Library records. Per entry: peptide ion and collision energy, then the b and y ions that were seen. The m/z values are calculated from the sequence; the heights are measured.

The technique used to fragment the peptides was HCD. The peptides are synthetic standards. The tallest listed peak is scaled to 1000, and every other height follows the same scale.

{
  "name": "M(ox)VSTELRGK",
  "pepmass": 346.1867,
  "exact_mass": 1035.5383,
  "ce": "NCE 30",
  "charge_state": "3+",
  "msms": [[147.113, 470, "y1"], [204.134, 210, "y2"], [237.163, 820, "y4++"], [247.111, 60, "b2"], [301.685, 140, "y5++"], [352.208, 400, "y6++"], [360.235, 280, "y3"], [395.725, 500, "y7++"], [473.319, 850, "y4"], [602.362, 1000, "y5"], [703.410, 310, "y6"], [790.442, 260, "y7"]]
}

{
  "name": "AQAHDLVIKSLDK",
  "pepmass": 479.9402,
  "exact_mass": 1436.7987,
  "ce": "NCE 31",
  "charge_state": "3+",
  "msms": [[147.113, 275, "y1"], [200.103, 525, "b2"], [231.632, 13, "y4++"], [262.117, 13, "b5++"], [262.140, 175, "y2"], [271.140, 75, "b3"], [295.679, 100, "y5++"], [318.659, 13, "b6++"], [352.221, 125, "y6++"], [368.193, 25, "b7++"], [375.224, 113, "y3"], [401.755, 50, "y7++"], [408.199, 38, "b4"], [458.297, 88, "y8++"], [462.256, 538, "y4"], [515.811, 75, "y9++"], [523.226, 125, "b5"], [584.340, 487, "y10++"], [588.840, 25, "b11++"], [590.351, 438, "y5"], [619.859, 1000, "y11++"], [636.310, 275, "b6"], [646.354, 138, "b12++"], [683.888, 88, "y12++"], [703.435, 288, "y6"], [735.378, 300, "b7"], [802.503, 113, "y7"], [848.462, 100, "b8"], [915.587, 75, "y8"], [1030.614, 163, "y9"]]
}

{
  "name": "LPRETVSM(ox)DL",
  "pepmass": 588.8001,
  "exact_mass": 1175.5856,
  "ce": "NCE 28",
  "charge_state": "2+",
  "msms": [[132.102, 130, "y1"], [211.144, 30, "b2"], [247.129, 470, "y2"], [299.171, 30, "b5++"], [367.245, 50, "b3"], [392.222, 50, "b7++"], [394.164, 160, "y3"], [465.739, 70, "b8++"], [481.196, 190, "y4"], [496.288, 60, "b4"], [523.253, 700, "b9++"], [532.258, 130, "y9++"], [597.336, 170, "b5"], [696.404, 1000, "b6"], [783.436, 470, "b7"], [930.471, 510, "b8"], [966.456, 70, "y8"], [1045.498, 420, "b9"], [1063.509, 170, "y9"]]
}

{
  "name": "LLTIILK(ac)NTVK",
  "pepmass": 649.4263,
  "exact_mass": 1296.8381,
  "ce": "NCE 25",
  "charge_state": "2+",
  "msms": [[147.113, 110, "y1"], [227.175, 460, "b2"], [246.181, 60, "y2"], [328.223, 410, "b3"], [347.229, 50, "y3"], [429.276, 110, "y7++"], [441.307, 270, "b4"], [461.272, 200, "y4"], [485.818, 40, "y8++"], [536.342, 210, "y9++"], [554.391, 210, "b5"], [592.884, 40, "y10++"], [631.377, 520, "y5"], [667.475, 60, "b6"], [744.461, 780, "y6"], [837.581, 40, "b7"], [857.545, 1000, "y7"], [970.630, 390, "y8"], [1052.671, 20, "b9"], [1071.677, 860, "y9"], [1151.740, 30, "b10"], [1184.761, 40, "y10"]]
}

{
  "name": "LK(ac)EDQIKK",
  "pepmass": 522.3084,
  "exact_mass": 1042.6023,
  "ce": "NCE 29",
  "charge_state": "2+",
  "msms": [[147.113, 250, "y1"], [275.208, 190, "y2"], [284.197, 510, "b2"], [388.292, 40, "y3"], [413.239, 90, "b3"], [465.766, 620, "y7++"], [516.350, 120, "y4"], [528.266, 70, "b4"], [631.377, 180, "y5"], [656.325, 100, "b5"], [760.420, 1000, "y6"], [769.409, 120, "b6"], [897.504, 30, "b7"], [930.525, 230, "y7"]]
}

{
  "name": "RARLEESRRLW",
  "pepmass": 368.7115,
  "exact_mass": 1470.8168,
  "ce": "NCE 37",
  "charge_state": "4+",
  "msms": [[192.627, 709, "b3++"], [205.097, 516, "y1"], [228.146, 516, "b2"], [249.169, 129, "b4++"], [313.690, 1000, "b5++"], [318.181, 226, "y2"], [333.521, 290, "b8+++"], [359.211, 871, "y5++"], [378.212, 871, "b6++"], [385.555, 161, "b9+++"], [421.728, 194, "b7++"], [423.250, 161, "b10+++"], [423.733, 226, "y6++"], [439.246, 226, "y10+++"], [474.282, 226, "y3"], [488.254, 355, "y7++"], [499.778, 323, "b8++"], [544.796, 194, "y8++"], [842.448, 32, "b7"]]
}

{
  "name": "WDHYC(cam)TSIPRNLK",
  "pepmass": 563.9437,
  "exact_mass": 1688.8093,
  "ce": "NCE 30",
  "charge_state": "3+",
  "msms": [[147.113, 180, "y1"], [260.197, 20, "y2"], [302.114, 50, "b2"], [314.200, 210, "y5++"], [370.742, 20, "y6++"], [439.172, 120, "b3"], [464.782, 20, "y8++"], [544.798, 140, "y9++"], [602.236, 40, "b4"], [626.329, 230, "y10++"], [627.394, 1000, "y5"], [658.796, 20, "b10++"], [694.859, 380, "y11++"], [715.817, 80, "b11++"], [740.478, 60, "y6"], [752.372, 230, "y12++"], [762.266, 30, "b5"], [772.359, 80, "b12++"], [827.510, 100, "y7"], [863.314, 30, "b6"], [928.557, 90, "y8"], [950.346, 110, "b7"], [1063.430, 20, "b8"], [1088.588, 80, "y9"], [1251.651, 50, "y10"]]
}